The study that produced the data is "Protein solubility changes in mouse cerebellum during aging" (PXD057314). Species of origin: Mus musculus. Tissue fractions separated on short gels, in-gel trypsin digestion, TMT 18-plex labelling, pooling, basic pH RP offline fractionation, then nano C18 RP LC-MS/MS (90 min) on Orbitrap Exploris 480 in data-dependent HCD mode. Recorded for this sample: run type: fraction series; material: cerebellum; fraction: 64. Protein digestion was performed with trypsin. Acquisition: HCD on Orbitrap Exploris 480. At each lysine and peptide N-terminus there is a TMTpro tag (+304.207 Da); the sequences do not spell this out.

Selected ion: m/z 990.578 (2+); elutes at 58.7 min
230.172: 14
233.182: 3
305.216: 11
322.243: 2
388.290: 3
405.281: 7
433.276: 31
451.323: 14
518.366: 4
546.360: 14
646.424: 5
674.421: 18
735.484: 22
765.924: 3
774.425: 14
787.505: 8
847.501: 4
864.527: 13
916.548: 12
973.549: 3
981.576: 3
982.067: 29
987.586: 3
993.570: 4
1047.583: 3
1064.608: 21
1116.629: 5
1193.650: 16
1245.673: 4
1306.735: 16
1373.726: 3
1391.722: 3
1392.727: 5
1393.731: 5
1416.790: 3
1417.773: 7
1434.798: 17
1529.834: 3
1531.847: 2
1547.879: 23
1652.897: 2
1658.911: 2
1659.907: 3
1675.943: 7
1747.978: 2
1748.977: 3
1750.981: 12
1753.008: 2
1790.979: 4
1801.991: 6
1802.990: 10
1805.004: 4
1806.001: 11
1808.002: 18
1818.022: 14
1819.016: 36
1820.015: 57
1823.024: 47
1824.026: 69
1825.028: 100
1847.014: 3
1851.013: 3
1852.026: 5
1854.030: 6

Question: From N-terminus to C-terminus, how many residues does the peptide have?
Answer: 11 residues.

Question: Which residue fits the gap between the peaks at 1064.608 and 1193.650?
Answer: Taking the difference yields 129.042, in agreement with glutamate (E), residue mass 129.043.

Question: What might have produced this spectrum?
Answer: QLQLEAEEQRK (confidence 0.99)

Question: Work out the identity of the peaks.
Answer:
| m/z | ion |
|---|---|
| 305.216 | tag ion |
| 405.281 | a1 |
| 433.276 | b1 |
| 451.323 | y1 |
| 518.366 | a2 |
| 546.360 | b2 |
| 646.424 | a3 |
| 674.421 | b3 |
| 735.484 | y3 |
| 765.924 | y10-17^2 |
| 787.505 | b4 |
| 847.501 | y4-17 |
| 864.527 | y4 |
| 916.548 | b5 |
| 981.576 | precursor-18^2 |
| 982.067 | precursor-17^2 |
| 987.586 | b6 |
| 993.570 | y5 |
| 1047.583 | y6-17 |
| 1064.608 | y6 |
| 1116.629 | b7 |
| 1193.650 | y7 |
| 1245.673 | b8 |
| 1306.735 | y8 |
| 1373.726 | b9 |
| 1416.790 | y9-18 |
| 1417.773 | y9-17 |
| 1434.798 | y9 |
| 1529.834 | b10 |
| 1547.879 | y10 |

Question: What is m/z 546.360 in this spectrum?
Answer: Peak at m/z 546.360, assigned b2: the first 2 residues (QL), charge 1+.

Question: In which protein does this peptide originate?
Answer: Leucine-rich repeat-containing protein 47 (Lrrc47, Q505F5), residues 414 to 424.